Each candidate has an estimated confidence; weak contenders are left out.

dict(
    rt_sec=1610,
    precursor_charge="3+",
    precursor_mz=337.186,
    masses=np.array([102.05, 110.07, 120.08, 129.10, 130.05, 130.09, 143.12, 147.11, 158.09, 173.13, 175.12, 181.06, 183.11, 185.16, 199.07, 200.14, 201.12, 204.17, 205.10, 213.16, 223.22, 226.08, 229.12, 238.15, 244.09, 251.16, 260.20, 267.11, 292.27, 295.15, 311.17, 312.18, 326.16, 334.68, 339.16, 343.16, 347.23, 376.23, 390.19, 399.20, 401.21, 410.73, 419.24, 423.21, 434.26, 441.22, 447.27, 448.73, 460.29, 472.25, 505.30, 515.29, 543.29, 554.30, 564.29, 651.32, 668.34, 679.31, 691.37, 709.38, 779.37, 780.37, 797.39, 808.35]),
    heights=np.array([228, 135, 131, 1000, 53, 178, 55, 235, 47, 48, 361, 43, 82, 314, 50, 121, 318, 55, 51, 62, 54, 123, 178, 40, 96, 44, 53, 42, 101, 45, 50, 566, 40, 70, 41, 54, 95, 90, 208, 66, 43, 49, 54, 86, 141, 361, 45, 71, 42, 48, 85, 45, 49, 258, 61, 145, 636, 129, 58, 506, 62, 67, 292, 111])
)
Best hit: IVENLEHR
Match confidence: almost certain, 99%
Modified residues: none
Share of listed intensity explained: 54%
Bond coverage: 7 of 7
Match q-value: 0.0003
Neutral mass: 1008.536 Da
Residues the ladder does not order: none
Fragment matches: 668.34 = y5; 312.18 = y2; 441.22 = y3; 175.12 = y1; 201.12 = internal VE-CO; 185.16 = a2; 797.39 = y6; 554.30 = y4; 102.05 = imm. E; 390.19 = y6-H2O^2+; 229.12 = internal VE; 651.32 = y5-NH3; 110.07 = imm. H; 226.08 = internal EN-H2O; 244.09 = internal EN; 423.21 = y3-H2O; 448.73 = y7^2+; 334.68 = y5^2+; 399.20 = y6^2+; 213.16 = b2; 779.37 = y6-H2O; 343.16 = internal VEN; 158.09 = y1-NH3; 295.15 = y2-NH3; 267.11 = internal EH; 326.16 = y5-NH3^2+
Probable second peptide in the scan: VAKGFASSIK/3 at m/z 336.53, with 147.11 = y1; 260.20 = y2; 347.23 = y3; 434.26 = y4; 505.30 = y5; 709.38 = y7

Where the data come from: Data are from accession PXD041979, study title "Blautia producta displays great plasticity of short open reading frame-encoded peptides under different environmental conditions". Origin (species): Blautia producta ATCC 27340 = DSM 2950. Experimental condition: strain: DSM 2950; genome: CP039126; material: cells; time: exponential phase; medium: YCFA; extract: low-molecular-weight fraction, basic depletion (ACN/TEAB). Proteins were digested with trypsin. Fragmentation: HCD.